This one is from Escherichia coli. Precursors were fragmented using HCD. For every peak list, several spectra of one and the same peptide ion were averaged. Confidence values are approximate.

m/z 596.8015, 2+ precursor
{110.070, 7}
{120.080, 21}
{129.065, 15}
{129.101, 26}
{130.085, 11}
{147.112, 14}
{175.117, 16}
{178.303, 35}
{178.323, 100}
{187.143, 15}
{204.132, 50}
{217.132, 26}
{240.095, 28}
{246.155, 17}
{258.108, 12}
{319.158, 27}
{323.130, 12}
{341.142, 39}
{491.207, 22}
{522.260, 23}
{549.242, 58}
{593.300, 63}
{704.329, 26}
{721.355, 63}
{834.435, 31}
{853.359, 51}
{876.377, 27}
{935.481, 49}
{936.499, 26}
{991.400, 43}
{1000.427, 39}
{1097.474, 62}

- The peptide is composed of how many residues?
  It has 10 residues.

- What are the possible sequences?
  EQTLQAFEAR (0.99)

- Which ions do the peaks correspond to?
  120.080 (imm(F)); 175.117 (y1); 240.095 (b2-18); 246.155 (y2); 258.108 (b2); 341.142 (b3-18); 522.260 (y4); 593.300 (y5); 704.329 (y6-17); 721.355 (y6); 834.435 (y7); 935.481 (y8); 936.499 (y8 iso1)

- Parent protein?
  FKBP-type peptidyl-prolyl cis-trans isomerase FkpA (fkpA, P45523), residues 99 to 108.

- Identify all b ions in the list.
  b2.

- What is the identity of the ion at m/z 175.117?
  It is y1 at m/z 175.117: the last residue (R), charge 1+.